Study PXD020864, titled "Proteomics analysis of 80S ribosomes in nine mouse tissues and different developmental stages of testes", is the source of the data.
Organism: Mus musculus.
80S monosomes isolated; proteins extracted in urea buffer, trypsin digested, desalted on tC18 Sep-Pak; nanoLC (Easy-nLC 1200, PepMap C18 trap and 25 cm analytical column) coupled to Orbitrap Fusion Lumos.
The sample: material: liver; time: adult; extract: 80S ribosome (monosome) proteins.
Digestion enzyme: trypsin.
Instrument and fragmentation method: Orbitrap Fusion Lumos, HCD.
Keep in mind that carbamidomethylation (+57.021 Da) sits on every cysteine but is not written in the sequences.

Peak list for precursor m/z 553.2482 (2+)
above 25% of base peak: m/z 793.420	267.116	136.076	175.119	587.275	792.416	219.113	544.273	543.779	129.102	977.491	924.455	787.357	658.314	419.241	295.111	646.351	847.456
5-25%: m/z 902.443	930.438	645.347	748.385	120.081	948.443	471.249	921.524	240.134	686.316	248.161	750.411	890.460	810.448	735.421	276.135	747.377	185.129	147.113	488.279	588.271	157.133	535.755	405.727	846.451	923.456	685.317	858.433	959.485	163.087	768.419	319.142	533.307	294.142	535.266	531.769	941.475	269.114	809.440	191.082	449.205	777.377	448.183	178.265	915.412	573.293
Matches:
- (carb)-FQEAPEEGR, probability 90%
Molecular formula: C46H68N14O18 | Monoisotopic mass: 1104.4836 Da | Bonds covered: 5 of 8 | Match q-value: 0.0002 | Residues whose order the peaks leave open: P5-G8
Peak assignments:
175.119  y1
587.275  y5
294.142  y5++
658.314  y6
787.357  y7
915.412  y8
191.082  b1
319.142  b2
448.183  b3
449.205  y8-H2O++
163.087  a1
120.081  immonium F